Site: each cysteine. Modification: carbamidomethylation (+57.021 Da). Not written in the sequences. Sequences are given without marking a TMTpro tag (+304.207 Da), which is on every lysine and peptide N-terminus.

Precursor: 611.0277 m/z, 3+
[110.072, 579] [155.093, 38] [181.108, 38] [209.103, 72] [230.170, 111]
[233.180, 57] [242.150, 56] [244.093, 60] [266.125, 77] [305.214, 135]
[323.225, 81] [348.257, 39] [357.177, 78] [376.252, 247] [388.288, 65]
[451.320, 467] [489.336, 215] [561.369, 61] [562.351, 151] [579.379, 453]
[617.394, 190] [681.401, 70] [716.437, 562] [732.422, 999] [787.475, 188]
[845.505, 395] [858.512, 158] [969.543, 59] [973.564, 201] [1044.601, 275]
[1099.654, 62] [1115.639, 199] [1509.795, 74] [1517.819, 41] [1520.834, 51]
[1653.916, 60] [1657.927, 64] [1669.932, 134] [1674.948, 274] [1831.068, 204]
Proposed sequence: ALQDLQAAHQK
Estimated confidence: confident
Mods: only the fixed ones
Error: +0.2 ppm
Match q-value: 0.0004
From protein: KN motif and ankyrin repeat domain-containing protein 2 (KANK2, A0A9F5N3A5)
Position in protein: 368-378
Organism: Python bivittatus
Residues the ladder does not order: none
Peaks accounted for: {"451.320": "y(1)+", "579.379": "y(2)+", "716.437": "y(3)+", "787.475": "y(4)+", "858.512": "y(5)+", "1099.654": "y(7)+", "376.252": "b(1)+", "489.336": "b(2)+", "617.394": "b(3)+", "732.422": "b(4)+", "845.505": "b(5)+", "973.564": "b(6)+", "1044.601": "b(7)+", "1115.639": "b(8)+", "561.369": "y(2)-H2O+", "562.351": "y(2)-NH3+", "969.543": "y(6)-NH3+", "348.257": "a(1)+", "1831.068": "precursor+", "181.108": "internal AH-CO", "209.103": "internal AH", "242.150": "internal LQ", "244.093": "internal QD", "266.125": "internal HQ", "357.177": "internal LQD", "110.072": "imm H", "305.214": "whole tag"}

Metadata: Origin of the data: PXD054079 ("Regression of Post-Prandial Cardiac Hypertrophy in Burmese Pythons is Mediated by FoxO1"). Organism: Python bivittatus. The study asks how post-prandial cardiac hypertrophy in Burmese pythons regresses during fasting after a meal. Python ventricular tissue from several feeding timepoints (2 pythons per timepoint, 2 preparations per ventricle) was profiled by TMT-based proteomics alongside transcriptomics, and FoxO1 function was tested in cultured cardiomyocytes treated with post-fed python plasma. Experimental condition: material: heart ventricle tissue; mixed: pooled feeding timepoints (TMT multiplex). The digestion used trypsin. Tandem mass spectra were obtained on Q Exactive HF-X. These are deconvoluted peaks, so an ion of higher charge, the precursor included, can appear at its 1+ m/z.